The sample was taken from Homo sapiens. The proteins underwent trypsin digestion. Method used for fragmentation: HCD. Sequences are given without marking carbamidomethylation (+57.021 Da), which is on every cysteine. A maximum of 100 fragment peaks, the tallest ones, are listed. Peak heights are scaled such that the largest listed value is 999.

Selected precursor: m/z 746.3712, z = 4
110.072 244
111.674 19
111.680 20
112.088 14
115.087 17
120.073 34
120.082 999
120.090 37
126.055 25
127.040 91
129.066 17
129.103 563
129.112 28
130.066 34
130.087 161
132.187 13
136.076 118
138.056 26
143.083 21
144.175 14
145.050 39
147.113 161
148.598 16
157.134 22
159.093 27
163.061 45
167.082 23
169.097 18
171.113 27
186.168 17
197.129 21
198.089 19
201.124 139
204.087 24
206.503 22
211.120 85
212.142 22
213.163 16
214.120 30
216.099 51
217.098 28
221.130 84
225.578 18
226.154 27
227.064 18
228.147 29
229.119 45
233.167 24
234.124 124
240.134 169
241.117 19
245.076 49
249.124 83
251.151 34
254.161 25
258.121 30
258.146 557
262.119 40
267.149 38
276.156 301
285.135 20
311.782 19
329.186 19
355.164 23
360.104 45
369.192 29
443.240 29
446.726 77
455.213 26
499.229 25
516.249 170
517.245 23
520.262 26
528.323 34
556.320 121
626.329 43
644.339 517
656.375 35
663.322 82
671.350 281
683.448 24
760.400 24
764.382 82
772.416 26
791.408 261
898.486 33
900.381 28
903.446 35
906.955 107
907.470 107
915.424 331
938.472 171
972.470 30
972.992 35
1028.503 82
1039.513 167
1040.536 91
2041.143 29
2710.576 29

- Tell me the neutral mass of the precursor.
  By the relation M = (m/z − 1.00728) × 4, M is 2981.456 Da.

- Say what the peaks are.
  147.113 y1+ | 276.156 y2+ | 644.339 y5+ | 791.408 y6+ | 938.472 y7+ | 1039.513 y8+ | 520.262 y8++ | 228.147 b2+ | 443.240 b5+ | 556.320 b6+ | 671.350 b7+ | 915.424 b9+ | 1028.503 b10+ | 906.955 b17++ | 972.470 b18++ | 129.103 y1-H2O+ | 130.087 y1-NH3+ | 258.146 y2-H2O+ | 130.066 y2-NH3++ | 626.329 y5-H2O+ | 211.120 b2-NH3+ | 171.113 VA internal | 198.089 GSA-H2O internal | 201.124 VT internal | 213.163 IV internal | 216.099 GSA internal | 221.130 TF-CO internal | 229.119 ID internal | 245.076 DE internal | 249.124 TF internal | 254.161 PR internal | 360.104 DED internal | 369.192 PRD internal | 112.088 imm(R-NH3) | 120.082 imm(F)

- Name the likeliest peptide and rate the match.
  1. ARGSAIDEDIVTRVAEEMTFFPRDEK, probability 99%

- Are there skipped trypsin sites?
  Cleavage did not occur after R2, R13 and R23; the total is 3.